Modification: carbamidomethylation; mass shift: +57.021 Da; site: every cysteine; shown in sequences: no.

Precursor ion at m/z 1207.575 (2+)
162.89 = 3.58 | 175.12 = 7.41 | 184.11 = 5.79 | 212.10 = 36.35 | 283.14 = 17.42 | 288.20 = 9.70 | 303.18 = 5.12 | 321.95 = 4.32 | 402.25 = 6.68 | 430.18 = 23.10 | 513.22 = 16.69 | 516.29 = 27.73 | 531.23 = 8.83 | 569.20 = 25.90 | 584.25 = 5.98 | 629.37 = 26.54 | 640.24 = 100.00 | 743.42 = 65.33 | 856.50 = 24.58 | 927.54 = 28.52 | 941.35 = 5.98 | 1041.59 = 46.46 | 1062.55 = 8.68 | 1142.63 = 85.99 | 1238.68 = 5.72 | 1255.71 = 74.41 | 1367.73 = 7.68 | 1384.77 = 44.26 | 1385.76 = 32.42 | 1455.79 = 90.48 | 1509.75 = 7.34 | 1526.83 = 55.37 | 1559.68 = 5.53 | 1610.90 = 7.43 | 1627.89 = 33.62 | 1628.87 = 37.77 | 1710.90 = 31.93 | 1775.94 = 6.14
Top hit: (-17.03)-QDMPNAM(+15.99)TAAELTNALNLNNLR
Confidence: 98%
PTMs: cyclisation to pyroglutamate on the N-terminus and oxidation on M7 | Elemental formula: C99H164N30O36S2 | Bonds covered: 16 of 21 | Protein: ADP-ribosylation factor (LOC118271968, A0A2H1VE15) | Position in protein: 128-149 | Taxon: Spodoptera frugiperda
Fragment annotation: 175.12: y1 +R; 288.20: y2 +L; 402.25: y3 +N; 516.29: y4 +N; 629.37: y5 +L; 743.42: y6 +N; 856.50: y7 +L; 927.54: y8 +A; 1041.59: y9 +N; 1142.63: y10 +T; 1255.71: y11 +L; 1455.79: y13 +AE; 1526.83: y14 +A; 1627.89: y15 +T; 569.20: b5; 640.24: b6 +A; 1238.68: y11-NH3; 1367.73: y12-NH3; 941.35: b9-H2O; 184.11: internal PN-CO; 212.10: internal PN; 283.14: internal PNA; 430.18: internal PNAM(+15.99); 531.23: internal PNAM(+15.99)T

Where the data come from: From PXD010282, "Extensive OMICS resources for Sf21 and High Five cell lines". The study covers Spodoptera frugiperda and Trichoplusia ni. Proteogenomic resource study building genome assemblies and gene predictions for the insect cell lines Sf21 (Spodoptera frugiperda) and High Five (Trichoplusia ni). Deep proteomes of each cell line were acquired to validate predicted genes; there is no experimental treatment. Digest: trypsin. These are deconvoluted peaks, so an ion of higher charge, the precursor included, can appear at its 1+ m/z.